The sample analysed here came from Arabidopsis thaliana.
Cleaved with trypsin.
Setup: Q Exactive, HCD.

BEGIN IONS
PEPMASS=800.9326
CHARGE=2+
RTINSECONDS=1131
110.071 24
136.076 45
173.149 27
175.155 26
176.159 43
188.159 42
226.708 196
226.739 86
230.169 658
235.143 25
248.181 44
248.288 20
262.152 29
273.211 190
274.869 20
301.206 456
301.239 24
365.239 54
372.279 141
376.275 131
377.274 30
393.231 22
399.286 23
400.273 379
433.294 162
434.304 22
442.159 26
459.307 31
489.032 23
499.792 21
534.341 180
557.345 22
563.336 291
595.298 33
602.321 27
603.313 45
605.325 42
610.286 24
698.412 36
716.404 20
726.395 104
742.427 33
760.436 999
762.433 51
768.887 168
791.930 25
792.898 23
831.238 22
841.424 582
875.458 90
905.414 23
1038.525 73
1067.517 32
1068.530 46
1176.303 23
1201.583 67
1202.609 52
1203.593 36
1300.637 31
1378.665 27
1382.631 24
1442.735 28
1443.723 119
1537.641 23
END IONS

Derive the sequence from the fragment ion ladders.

The neutral mass of the precursor (m/z 800.9326, 2+) is 1599.851 Da.

Stepping through the y ions from the C-terminus, beginning from water plus a proton (19.018):
y1 376.275: +357.257 = K(+229.16)
y2 433.294: +57.019 = G
y3 534.341: +101.047 = T
y5 760.436: +226.095 = a gap consistent with E + P
y6 875.458: +115.022 = D
y7 1038.525: +163.067 = Y
y8 1201.583: +163.058 = Y
From the final y ion to the whole peptide (MH+): 399.27 = a gap consistent with A + V, or G + L/I, after taking off the terminal +229.16

b series (read from the N-terminus; start 1.007, a proton):
b1 301.206: +300.199 = A with the terminal +229.16
b2 400.273: +99.067 = V
b3 563.336: +163.063 = Y
b4 726.395: +163.059 = Y
b5 841.424: +115.029 = D
b7 1067.517: +226.093 = a gap consistent with E + P
Spacing between the final b ion and MH+ minus water: 515.33 = a gap (residues unknown)

Combined: [TMT6plex]-AVYYD{226.093}TGK[TMT6plex]. These steps give only the mass of each gap.

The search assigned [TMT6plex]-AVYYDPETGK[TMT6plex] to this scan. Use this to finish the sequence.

226.093 Da is PE, whose residues add up to 226.095.
Total: 1599.855 Da calculated, 1599.851 Da from the precursor.

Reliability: near certain
Explained peaks: 376.275 is y1 +K[TMT6plex], 433.294 is y2 +G, 534.341 is y3 +T, 760.436 is y5 +PE, 875.458 is y6 +D, 1038.525 is y7 +Y, 1201.583 is y8 +Y, 301.206 is b1 +[TMT6plex]-A, 400.273 is b2 +V, 563.336 is b3 +Y, 726.395 is b4 +Y, 841.424 is b5 +D, 1067.517 is b7 +PE, 742.427 is y5-18, 273.211 is a1, 372.279 is a2, 698.412 is a4, 791.930 is prec-18^2, 442.159 is int. YYD, 136.076 is imm(Y), 230.169 is cleaved tag, 377.274 is y1 iso1, 434.304 is y2 iso1